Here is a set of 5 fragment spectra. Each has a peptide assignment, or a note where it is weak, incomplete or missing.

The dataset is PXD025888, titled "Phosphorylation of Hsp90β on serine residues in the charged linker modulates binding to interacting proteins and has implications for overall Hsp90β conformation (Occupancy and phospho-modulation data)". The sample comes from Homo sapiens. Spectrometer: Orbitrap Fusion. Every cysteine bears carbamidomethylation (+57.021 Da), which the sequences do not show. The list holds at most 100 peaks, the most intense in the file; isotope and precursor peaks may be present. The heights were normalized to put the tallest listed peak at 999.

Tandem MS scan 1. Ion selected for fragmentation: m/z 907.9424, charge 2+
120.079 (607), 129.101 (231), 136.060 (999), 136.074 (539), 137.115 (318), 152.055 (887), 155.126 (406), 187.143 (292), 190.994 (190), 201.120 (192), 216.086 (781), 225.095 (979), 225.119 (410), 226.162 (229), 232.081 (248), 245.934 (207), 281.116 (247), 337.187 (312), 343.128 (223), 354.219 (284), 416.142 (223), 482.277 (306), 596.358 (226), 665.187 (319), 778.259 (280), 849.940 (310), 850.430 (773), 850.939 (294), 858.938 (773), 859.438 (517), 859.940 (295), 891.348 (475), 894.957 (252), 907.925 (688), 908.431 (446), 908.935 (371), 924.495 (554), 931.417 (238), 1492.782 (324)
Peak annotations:
155.126  y1+ +K(+8)
226.162  y2+ +A
354.219  y3+ +Q
482.277  y4+ +Q
225.095  b2+ +HS
665.187  b6+
778.259  b7+ +L
891.348  b8+ +L
137.115  y1-H2O+
337.187  y3-NH3+
1492.782  y14-H3PO4+
858.938  p-H3PO4++
907.925  p++
859.438  p-H3PO4++ 13C
859.940  p-H3PO4++ 13C2
908.431  p++ 13C
908.935  p++ 13C2
Plausible peptides: {"HSS(ph)TGDLLSLELQQAK(+8)": "leaning", "HSST(ph)GDLLSLELQQAK(+8)": "doubtful"}
Too few site-determining ions to place the modification firmly.

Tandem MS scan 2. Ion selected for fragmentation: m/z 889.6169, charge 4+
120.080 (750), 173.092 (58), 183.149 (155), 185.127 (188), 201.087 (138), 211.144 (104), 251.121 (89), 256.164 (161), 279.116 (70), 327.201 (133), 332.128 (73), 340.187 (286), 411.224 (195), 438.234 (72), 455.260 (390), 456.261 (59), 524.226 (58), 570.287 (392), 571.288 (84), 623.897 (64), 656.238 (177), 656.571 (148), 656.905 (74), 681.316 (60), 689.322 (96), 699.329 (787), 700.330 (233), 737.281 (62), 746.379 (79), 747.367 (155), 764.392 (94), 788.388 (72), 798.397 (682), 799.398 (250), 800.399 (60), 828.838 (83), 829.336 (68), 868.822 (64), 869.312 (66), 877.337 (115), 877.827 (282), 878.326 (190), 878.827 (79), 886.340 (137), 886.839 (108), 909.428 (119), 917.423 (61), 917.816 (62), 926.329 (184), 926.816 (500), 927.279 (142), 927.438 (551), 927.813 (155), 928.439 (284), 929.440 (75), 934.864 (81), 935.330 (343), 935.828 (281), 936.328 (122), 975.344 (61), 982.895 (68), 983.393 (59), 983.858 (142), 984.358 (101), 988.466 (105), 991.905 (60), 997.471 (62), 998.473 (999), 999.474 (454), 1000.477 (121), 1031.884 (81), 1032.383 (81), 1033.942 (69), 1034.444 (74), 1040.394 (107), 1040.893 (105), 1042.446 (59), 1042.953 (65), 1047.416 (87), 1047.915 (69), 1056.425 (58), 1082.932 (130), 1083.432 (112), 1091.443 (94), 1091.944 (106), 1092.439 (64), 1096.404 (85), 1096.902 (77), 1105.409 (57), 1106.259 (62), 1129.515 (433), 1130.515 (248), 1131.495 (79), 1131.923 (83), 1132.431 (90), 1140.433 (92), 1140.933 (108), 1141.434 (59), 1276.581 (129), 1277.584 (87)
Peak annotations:
185.127  y1+ +R(+10)
256.164  y2+ +A
327.201  y3+ +A
455.260  y4+ +Q
570.287  y5+ +D
699.329  y6+ +E
798.397  y7+ +V
927.438  y8+ +E
998.473  y9+ +A
1129.515  y10+ +M
1276.581  y11+ +F
764.392  b6+
935.330  b15++
983.858  b16++ +P
656.238  b16+++
1040.394  b17++ +L
1140.433  b19++ +EA
438.234  y4-NH3+
681.316  y6-H2O+
909.428  y8-H2O+
524.226  b4-NH3+
746.379  b6-H2O+
747.367  b6-NH3+
886.340  b15-H3PO4++
926.329  b15-H2O++
926.816  b15-NH3++
934.864  b16-H3PO4++
975.344  b16-NH3++
1031.884  b17-NH3++
1096.404  b18-NH3++
1091.443  b19-H3PO4++
1131.923  b19-NH3++
173.092  internal EA-CO
183.149  internal PL-CO
201.087  internal EA
211.144  internal PL
251.121  internal FM-CO
279.116  internal FM
332.128  internal MAE
340.187  internal PLE
411.224  internal PLEA
120.080  imm(F)
456.261  y4+ 13C
571.288  y5+ 13C
656.571  b16+++ 13C
656.905  b16+++ 13C2
700.330  y6+ 13C
799.398  y7+ 13C
800.399  y7+ 13C2
886.839  b15-H3PO4++ 13C
928.439  y8+ 13C
929.440  y8+ 13C2
935.828  b15++ 13C
936.328  b15++ 13C2
984.358  b16++ 13C
999.474  y9+ 13C
1000.477  y9+ 13C2
1032.383  b17-NH3++ 13C
1040.893  b17++ 13C
1091.944  b19-H3PO4++ 13C
1092.439  b19-H3PO4++ 13C2
1096.902  b18-NH3++ 13C
1130.515  y10+ 13C
1132.431  b19-NH3++ 13C
1140.933  b19++ 13C
1141.434  b19++ 13C2
1277.584  y11+ 13C
Plausible peptides: {"QQFHSK(+8)PVDS(ph)DS(ph)DDDPLEAFMAEVEDQAAR(+10)": "confident"}
Modifications: a heavy SILAC label on K6, phosphorylation on S10, phosphorylation on S12 and a heavy SILAC label on R30
Intensity explained: 82%

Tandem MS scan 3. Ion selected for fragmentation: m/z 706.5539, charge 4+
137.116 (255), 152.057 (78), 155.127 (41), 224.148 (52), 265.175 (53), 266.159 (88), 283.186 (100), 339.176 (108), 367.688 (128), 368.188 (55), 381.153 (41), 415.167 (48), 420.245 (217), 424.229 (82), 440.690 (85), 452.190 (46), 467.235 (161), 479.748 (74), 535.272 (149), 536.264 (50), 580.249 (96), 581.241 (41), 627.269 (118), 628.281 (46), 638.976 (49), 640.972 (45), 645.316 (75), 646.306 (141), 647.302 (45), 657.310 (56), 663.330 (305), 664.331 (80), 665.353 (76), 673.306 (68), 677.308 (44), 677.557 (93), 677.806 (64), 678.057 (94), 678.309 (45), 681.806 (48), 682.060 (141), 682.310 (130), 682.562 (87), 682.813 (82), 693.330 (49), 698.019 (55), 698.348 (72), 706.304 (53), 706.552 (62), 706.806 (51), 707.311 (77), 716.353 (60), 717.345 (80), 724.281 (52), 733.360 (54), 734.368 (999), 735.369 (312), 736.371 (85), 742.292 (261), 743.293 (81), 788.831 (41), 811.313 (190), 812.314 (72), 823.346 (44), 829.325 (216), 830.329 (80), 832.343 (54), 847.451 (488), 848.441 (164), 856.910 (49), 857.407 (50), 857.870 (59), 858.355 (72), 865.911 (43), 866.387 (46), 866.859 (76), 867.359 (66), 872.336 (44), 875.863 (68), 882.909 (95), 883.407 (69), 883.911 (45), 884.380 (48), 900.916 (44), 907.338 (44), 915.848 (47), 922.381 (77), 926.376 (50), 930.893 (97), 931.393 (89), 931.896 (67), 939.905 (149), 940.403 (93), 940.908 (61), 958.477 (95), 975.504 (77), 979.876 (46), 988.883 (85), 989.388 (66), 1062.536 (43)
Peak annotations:
155.127  y1+ +K(+8)
283.186  y2+ +Q
420.245  y3+ +H
535.272  y4+ +D
663.330  y5+ +Q
734.368  y6+ +A
367.688  y6++
847.451  y7+ +I
424.229  y7++
975.504  y8+ +Q
1062.536  y9+ +S
224.148  b2+ +K(+8)S
339.176  b3+ +D
467.235  b5+ +GA
627.269  b6+ +C
742.292  b7+ +D
829.325  b8+ +S
415.167  b8++
926.376  b9+ +P
988.883  b18++
137.116  y1-H2O+
265.175  y2-H2O+
266.159  y2-NH3+
645.316  y5-H2O+
646.306  y5-NH3+
716.353  y6-H2O+
717.345  y6-NH3+
958.477  y8-NH3+
479.748  y8-NH3++
856.910  y15-H3PO4++
724.281  b7-H2O+
811.313  b8-H2O+
788.831  b15-H3PO4++
832.343  b16-H3PO4++
872.336  b16-H2O++
875.863  b17-H3PO4++
915.848  b17-H2O++
979.876  b18-H2O++
682.060  p-H3PO4++++
706.552  p++++
381.153  internal QDH
452.190  internal AQDH
368.188  y6++ 13C
628.281  b6+ 13C
647.302  y5-NH3+ 13C
664.331  y5+ 13C
682.310  p-H3PO4++++ 13C
682.562  p-H3PO4++++ 13C2
682.813  p-H3PO4++++ 13C3
706.806  p++++ 13C
735.369  y6+ 13C
736.371  y6+ 13C2
743.293  b7+ 13C
812.314  b8-H2O+ 13C
830.329  b8+ 13C
848.441  y7+ 13C
857.407  y15-H3PO4++ 13C
989.388  b18++ 13C
Plausible peptides: {"K(+8)SDGACDSPSS(ph)DK(+8)ENSSQIAQDHQK(+8)": "tentative", "K(+8)SDGACDSPS(ph)SDK(+8)ENSSQIAQDHQK(+8)": "doubtful", "K(+8)SDGACDS(ph)PSSDK(+8)ENSSQIAQDHQK(+8)": "doubtful"}
Too few site-determining ions to place the modification firmly.

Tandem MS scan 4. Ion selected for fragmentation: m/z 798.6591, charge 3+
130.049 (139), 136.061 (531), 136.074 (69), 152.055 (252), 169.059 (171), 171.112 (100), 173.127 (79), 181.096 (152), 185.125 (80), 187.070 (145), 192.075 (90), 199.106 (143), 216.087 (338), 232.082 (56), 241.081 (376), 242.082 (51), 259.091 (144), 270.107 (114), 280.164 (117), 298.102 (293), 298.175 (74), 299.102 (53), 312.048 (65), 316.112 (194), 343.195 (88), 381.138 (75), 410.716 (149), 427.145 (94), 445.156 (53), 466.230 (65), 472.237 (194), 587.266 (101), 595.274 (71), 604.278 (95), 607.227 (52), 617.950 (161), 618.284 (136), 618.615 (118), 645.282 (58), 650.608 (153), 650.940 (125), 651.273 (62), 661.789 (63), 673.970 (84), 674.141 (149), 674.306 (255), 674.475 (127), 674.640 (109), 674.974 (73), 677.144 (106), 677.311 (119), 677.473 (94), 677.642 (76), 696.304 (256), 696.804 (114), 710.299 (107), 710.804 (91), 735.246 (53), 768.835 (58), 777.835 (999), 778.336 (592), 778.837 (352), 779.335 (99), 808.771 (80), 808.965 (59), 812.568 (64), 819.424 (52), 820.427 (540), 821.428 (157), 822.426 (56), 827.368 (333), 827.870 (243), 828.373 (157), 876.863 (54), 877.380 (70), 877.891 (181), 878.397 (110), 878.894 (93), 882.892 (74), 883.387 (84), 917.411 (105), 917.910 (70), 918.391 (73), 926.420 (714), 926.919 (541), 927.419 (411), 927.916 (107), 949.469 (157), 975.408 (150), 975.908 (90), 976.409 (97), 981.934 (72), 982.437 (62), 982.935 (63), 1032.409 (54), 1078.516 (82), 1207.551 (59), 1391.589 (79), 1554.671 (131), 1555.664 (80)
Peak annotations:
185.125  y1+ +R(+10)
343.195  y3+ +SA
472.237  y4+ +E
587.266  y5+ +D
820.427  y7+ +PK(+8)
410.716  y7++
949.469  y8+ +E
1078.516  y9+ +E
1207.551  y10+ +E
604.278  y10++
661.789  y11++ +D
975.408  y16++
187.070  b2+ +EG
316.112  b3+ +E
445.156  b4+ +E
466.230  y8-H2O++
595.274  y10-H2O++
1391.589  y12-H3PO4+
696.304  y12-H3PO4++
1554.671  y13-H3PO4+
777.835  y13-H3PO4++
827.368  y14-H3PO4++
877.891  y15-H3PO4++
926.420  y16-H3PO4++
169.059  b2-H2O+
298.102  b3-H2O+
427.145  b4-H2O+
171.112  internal PT-CO
181.096  internal PT-H2O
199.106  internal PT
241.081  internal EE-H2O
259.091  internal EE
280.164  internal PTV-H2O
298.175  internal PTV
136.074  imm(Y)
242.082  internal EE-H2O 13C
299.102  b3-H2O+ 13C
696.804  y12-H3PO4++ 13C
778.336  y13-H3PO4++ 13C
778.837  y13-H3PO4++ 13C2
779.335  y13-H3PO4++ 13C3
821.428  y7+ 13C
822.426  y7+ 13C2
827.870  y14-H3PO4++ 13C
828.373  y14-H3PO4++ 13C2
878.397  y15-H3PO4++ 13C
878.894  y15-H3PO4++ 13C2
926.919  y16-H3PO4++ 13C
927.419  y16-H3PO4++ 13C2
927.916  y16-H3PO4++ 13C3
975.908  y16++ 13C
976.409  y16++ 13C2
1555.664  y13-H3PO4+ 13C
Plausible peptides: {"EGEEPTVYS(ph)DEEEPK(+8)DESAR(+10)": "confident"}
Modifications: phosphorylation on S9, a heavy SILAC label on K15 and a heavy SILAC label on R20
Intensity explained: 66%

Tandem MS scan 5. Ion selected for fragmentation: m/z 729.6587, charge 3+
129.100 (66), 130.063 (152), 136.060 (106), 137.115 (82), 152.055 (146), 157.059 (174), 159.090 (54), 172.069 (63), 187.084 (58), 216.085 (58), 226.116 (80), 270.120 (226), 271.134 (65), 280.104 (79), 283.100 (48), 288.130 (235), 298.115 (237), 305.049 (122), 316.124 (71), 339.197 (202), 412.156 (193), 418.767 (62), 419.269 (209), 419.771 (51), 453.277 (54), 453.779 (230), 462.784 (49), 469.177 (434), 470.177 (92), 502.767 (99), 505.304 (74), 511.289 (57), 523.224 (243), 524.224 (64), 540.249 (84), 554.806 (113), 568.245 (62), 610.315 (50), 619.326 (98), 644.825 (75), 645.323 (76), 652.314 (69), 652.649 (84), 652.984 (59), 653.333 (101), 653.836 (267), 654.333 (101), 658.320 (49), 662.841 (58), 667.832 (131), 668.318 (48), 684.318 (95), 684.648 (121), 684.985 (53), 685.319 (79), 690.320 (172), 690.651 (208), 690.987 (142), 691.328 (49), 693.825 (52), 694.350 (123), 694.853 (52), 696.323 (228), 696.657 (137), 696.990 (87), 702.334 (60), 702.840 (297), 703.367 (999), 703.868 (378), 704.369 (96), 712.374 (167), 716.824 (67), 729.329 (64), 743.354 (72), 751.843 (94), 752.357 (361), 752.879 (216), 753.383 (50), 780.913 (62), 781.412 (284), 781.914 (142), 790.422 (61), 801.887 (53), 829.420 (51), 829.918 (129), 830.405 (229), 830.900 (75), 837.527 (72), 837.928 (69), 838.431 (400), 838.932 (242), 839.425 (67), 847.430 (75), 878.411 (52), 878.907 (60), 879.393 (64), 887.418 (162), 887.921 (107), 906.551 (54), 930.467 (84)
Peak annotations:
339.197  y3+ +PGR(+10)
505.304  y4+ +R(+10)
837.527  y7+ +PVK(+8)
419.269  y7++
502.767  y8++ +S(ph)
668.318  y11++ +ESD
879.393  y15++
316.124  b2+ +EW
906.551  y8-H3PO4+
453.779  y8-H3PO4++
511.289  y9-H3PO4++
554.806  y10-H3PO4++
619.326  y11-H3PO4++
752.357  y13-H3PO4++
801.887  y14-H3PO4++
830.405  y15-H3PO4++
887.418  y16-H3PO4++
298.115  b2-H2O+
412.156  b3-H2O+
469.177  b4-H2O+
568.245  b5-H2O+
288.130  a2+
271.134  internal NGV
159.090  imm(W)
419.771  y7++ 13C
470.177  b4-H2O+ 13C
830.900  y15-H3PO4++ 13C
887.921  y16-H3PO4++ 13C
Plausible peptides: {"EWNGVVS(ph)ESDS(ph)PVK(+8)R(+10)PGR(+10)": "confident"}
Modifications: phosphorylation on S7, phosphorylation on S11, a heavy SILAC label on K14, a heavy SILAC label on R15 and a heavy SILAC label on R18
Intensity explained: 30%